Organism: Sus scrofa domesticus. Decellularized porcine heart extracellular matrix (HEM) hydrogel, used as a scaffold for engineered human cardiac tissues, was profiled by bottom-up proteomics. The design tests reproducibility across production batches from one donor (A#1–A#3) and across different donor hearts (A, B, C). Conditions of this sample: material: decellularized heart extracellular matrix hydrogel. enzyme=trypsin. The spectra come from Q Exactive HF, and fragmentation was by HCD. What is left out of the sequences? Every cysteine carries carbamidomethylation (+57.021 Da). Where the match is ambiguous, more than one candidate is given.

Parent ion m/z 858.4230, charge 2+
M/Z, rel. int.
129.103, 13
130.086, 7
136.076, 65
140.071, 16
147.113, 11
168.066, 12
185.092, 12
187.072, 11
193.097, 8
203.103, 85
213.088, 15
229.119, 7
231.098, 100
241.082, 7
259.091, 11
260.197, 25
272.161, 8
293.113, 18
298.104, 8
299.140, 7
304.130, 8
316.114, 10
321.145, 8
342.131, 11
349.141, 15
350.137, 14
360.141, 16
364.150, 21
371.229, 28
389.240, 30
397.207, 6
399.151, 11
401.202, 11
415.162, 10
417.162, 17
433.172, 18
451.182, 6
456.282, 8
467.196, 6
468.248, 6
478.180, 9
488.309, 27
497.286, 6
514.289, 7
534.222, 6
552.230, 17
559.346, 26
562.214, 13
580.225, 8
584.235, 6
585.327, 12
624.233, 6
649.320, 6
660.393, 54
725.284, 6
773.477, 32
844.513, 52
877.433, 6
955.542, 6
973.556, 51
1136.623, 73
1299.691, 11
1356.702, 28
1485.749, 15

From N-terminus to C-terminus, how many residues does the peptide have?
A total of 15 residues.

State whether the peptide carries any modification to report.
None.

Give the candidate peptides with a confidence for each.
TEEGYYEAITAVELK (prob. 99%)

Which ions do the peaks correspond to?
y1-H2O (129.103), y1-NH3 (130.086), Y immonium (136.076), y1 (147.113), int. EG (187.072), a2 (203.103), b2-H2O (213.088), int. VE (229.119), b2 (231.098), int. EE-H2O (241.082), int. EE (259.091), y2 (260.197), int. TAV (272.161), int. YE (293.113), int. EEG-H2O (298.104), int. EEG (316.114), b3-H2O (342.131), int. EGY (350.137), b3 (360.141), int. YEA (364.150), y3-H2O (371.229), y3 (389.240), b4-H2O (399.151), int. TAVE (401.202), b4 (417.162), y4 (488.309), a5 (552.230), y5 (559.346), b5-H2O (562.214), b5 (580.225), y6 (660.393), b6-H2O (725.284), y7 (773.477), y8 (844.513), y9-H2O (955.542), y9 (973.556), y10 (1136.623), y11 (1299.691), y12 (1356.702), y13 (1485.749)

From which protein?
Titin (A0A8D0P1X1), residues 1955 to 1969; number of other genes with the same peptide: 31.

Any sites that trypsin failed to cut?
No missed sites.